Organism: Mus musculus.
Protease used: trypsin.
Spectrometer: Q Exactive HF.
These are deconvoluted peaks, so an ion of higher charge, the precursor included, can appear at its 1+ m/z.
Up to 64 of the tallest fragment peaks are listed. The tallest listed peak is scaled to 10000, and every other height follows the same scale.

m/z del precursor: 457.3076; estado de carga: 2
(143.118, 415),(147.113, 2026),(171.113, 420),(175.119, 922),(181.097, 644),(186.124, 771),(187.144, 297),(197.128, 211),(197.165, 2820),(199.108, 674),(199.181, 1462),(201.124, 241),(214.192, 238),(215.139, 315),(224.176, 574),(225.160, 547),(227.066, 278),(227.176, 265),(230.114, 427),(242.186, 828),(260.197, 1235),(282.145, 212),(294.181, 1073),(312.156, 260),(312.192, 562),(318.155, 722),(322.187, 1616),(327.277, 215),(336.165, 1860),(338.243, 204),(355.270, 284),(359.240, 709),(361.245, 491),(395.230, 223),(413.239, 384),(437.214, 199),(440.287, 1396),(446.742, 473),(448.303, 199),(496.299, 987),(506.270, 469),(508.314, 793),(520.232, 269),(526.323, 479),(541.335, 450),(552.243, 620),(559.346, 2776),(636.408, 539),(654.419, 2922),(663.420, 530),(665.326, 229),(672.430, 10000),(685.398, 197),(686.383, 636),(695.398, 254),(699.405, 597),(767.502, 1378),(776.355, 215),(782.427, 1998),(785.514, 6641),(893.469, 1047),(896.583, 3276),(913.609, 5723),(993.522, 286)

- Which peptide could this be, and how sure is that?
  KILTPTLK (confidence 0.99)

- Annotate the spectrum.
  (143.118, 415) [?],(147.113, 2026) [y1+],(171.113, 420) [int. TP-CO],(175.119, 922) [?],(181.097, 644) [int. TP-H2O],(186.124, 771) [?],(187.144, 297) [int. LT-CO],(197.128, 211) [int. LT-H2O],(197.165, 2820) [?],(199.108, 674) [int. TP],(199.181, 1462) [int. IL-CO],(201.124, 241) [?],(214.192, 238) [a2+],(215.139, 315) [int. LT],(224.176, 574) [b2-H2O+],(225.160, 547) [b2-NH3+],(227.066, 278) [?],(227.176, 265) [int. IL],(230.114, 427) [?],(242.186, 828) [b2+],(260.197, 1235) [y2+],(282.145, 212) [?],(294.181, 1073) [int. LTP-H2O],(312.156, 260) [?],(312.192, 562) [int. LTP],(318.155, 722) [?],(322.187, 1616) [?],(327.277, 215) [a3+],(336.165, 1860) [?],(338.243, 204) [b3-NH3+],(355.270, 284) [b3+],(359.240, 709) [?],(361.245, 491) [y3+],(395.230, 223) [?],(413.239, 384) [int. LTPT],(437.214, 199) [?],(440.287, 1396) [y4-H2O+],(446.742, 473) [?],(448.303, 199) [parent-H2O++],(496.299, 987) [?],(506.270, 469) [?],(508.314, 793) [?],(520.232, 269) [?],(526.323, 479) [?],(541.335, 450) [y5-H2O+],(552.243, 620) [?],(559.346, 2776) [y5+],(636.408, 539) [b6-H2O+],(654.419, 2922) [b6+],(663.420, 530) [?],(665.326, 229) [?],(672.430, 10000) [y6+],(685.398, 197) [?],(686.383, 636) [?],(695.398, 254) [?],(699.405, 597) [?],(767.502, 1378) [b7+],(776.355, 215) [?],(782.427, 1998) [?],(785.514, 6641) [y7+],(893.469, 1047) [?],(896.583, 3276) [?],(913.609, 5723) [parent+],(993.522, 286) [?]

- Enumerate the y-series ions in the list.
  y1, y2, y3, y5, y6 and y7.

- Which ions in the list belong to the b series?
  b2, b3, b6 and b7.

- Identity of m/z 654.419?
  It is b6+ at m/z 654.419: the first 6 residues (KILTPT), charge 1+.